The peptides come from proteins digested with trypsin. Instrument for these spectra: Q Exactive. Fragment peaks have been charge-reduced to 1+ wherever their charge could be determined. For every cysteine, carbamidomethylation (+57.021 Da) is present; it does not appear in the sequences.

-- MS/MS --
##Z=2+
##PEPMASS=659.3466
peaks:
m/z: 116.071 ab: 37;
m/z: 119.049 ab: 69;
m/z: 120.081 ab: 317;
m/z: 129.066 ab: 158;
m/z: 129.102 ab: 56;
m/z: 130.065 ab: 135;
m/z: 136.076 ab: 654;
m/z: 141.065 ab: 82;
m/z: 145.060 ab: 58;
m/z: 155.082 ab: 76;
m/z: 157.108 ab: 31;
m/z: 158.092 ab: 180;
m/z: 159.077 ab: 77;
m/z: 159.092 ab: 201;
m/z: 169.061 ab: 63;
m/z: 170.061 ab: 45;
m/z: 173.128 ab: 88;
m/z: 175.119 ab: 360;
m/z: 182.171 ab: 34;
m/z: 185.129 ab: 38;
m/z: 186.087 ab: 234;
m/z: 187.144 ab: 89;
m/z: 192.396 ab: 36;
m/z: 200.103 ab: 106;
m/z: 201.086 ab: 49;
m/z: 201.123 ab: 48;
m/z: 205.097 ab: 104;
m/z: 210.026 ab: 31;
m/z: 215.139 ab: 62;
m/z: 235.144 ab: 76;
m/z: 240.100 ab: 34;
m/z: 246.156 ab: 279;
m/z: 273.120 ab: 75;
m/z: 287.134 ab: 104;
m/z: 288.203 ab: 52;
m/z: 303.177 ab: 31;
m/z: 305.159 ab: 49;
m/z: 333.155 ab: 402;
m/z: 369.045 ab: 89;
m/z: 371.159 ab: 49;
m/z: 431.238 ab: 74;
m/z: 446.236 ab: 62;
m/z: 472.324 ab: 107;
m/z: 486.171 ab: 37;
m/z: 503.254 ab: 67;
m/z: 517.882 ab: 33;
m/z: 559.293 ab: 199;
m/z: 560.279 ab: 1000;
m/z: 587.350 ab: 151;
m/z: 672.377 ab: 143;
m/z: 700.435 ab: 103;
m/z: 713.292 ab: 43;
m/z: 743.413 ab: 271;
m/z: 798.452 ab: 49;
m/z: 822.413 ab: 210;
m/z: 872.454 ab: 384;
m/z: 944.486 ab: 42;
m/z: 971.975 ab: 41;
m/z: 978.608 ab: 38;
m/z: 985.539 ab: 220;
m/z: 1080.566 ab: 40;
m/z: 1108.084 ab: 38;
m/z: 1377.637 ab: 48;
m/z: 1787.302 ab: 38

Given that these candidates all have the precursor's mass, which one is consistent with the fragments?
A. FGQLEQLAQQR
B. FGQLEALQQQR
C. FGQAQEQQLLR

Option B: FGQLEALQQQR. b and y ion matches: 9 for A, 11 for B and 5 for C.

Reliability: almost certain
Fragment matches: 120.081 [immonium F], 157.108 [y1-H2O], 158.092 [y1-NH3], 175.119 [y1], 205.097 [b2], 303.177 [y2], 305.159 [a3], 333.155 [b3], 431.238 [y3], 446.236 [b4], 559.293 [y4], 672.377 [y5], 743.413 [y6], 872.454 [y7], 985.539 [y8]